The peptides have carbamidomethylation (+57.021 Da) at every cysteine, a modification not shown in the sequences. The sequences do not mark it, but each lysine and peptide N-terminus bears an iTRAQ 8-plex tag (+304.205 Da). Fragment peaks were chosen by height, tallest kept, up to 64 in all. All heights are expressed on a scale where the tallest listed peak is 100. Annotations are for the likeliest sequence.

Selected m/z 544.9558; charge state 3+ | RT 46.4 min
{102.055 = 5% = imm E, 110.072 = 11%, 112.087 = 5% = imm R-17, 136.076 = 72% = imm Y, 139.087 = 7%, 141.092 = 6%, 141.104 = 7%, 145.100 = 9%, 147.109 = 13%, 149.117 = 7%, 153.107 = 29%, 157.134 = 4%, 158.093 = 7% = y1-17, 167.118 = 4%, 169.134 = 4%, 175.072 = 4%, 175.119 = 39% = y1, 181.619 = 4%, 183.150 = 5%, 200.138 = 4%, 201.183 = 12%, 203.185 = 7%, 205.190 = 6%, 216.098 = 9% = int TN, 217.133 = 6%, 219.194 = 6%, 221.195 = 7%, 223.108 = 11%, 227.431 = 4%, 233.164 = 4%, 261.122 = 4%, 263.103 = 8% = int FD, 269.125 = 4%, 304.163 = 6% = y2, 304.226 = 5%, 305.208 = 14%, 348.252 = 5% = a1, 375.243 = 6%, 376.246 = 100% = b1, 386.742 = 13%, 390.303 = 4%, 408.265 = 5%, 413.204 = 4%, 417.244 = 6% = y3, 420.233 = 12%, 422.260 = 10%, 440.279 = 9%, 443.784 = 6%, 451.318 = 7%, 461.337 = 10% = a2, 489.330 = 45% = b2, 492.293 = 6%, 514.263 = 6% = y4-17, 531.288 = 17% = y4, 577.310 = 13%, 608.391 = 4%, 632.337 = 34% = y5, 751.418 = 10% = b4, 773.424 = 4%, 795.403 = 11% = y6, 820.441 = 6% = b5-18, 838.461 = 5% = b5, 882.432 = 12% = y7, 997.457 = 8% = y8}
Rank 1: ALFDSYTNLER
Match confidence: confident, 99%
Monoisotopic mass: 1631.8462 Da
Precursor mass error: -0.4 ppm
Cleavages seen: 10 of 10
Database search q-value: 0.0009
Observed mass: 1631.846 Da

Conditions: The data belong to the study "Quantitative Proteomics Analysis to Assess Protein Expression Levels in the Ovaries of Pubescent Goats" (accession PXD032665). Derived from Capra hircus. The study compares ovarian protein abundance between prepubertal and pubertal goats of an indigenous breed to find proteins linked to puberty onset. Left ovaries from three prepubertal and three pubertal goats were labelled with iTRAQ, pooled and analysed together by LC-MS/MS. Conditions of this sample: strain: Anhui white goat; material: ovary; itraq mix: prepubertal and pubertal ovaries. Peptides were generated by digestion with trypsin. The data come from Q Exactive HF.